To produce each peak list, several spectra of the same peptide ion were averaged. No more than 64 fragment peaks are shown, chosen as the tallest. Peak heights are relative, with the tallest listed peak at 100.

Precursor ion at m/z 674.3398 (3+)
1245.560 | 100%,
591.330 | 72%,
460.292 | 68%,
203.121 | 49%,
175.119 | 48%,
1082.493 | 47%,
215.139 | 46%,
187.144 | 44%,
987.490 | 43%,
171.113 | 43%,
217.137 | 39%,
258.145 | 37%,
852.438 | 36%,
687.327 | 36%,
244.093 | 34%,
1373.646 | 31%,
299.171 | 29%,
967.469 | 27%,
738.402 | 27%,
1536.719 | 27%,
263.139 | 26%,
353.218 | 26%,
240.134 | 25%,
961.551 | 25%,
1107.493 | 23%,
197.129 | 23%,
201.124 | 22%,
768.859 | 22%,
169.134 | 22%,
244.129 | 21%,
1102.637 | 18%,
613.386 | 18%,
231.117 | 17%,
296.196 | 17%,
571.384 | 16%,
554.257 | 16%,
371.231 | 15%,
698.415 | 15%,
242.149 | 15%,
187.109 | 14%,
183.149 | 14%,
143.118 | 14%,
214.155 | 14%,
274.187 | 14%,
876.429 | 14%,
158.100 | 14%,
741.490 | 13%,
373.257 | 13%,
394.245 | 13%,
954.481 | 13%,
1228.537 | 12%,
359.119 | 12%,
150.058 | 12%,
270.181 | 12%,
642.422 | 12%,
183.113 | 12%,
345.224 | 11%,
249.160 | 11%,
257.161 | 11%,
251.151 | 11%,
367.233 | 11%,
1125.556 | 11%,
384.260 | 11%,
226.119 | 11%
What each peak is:
- 175.12: y1 +R
- 274.19: y2 +V
- 373.26: y3 +V
- 460.29: y4 +S
- 591.33: y5 +M
- 738.40: y6 +F
- 876.43: y14 2+
- 954.48: y16 2+ +GV
- 171.11: b2 +IG
- 270.18: b3 +V
- 371.23: b4 +T
- 257.16: y2-NH3
- 1228.54: y10-H2O
- 353.22: b4-H2O
- 143.12: a2
- 240.13: internal GVT-H2O
- 258.15: internal GVT
Candidates:
* IGVTIYKYDDN(+0.98)FMSVVR, 99%
Modifications: deamidation on N11
Molecular formula: C92H141N21O28S
Calculated mass: 2019.9976 Da
Matched intensity: 29%
Bond coverage: 10 of 16
Protein match: D-galactose/methyl-galactoside binding periplasmic protein MglB (mglB, P0AEE5)
Organism: Escherichia coli

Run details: The sample was sourced from Escherichia coli. Fragmentation used: HCD.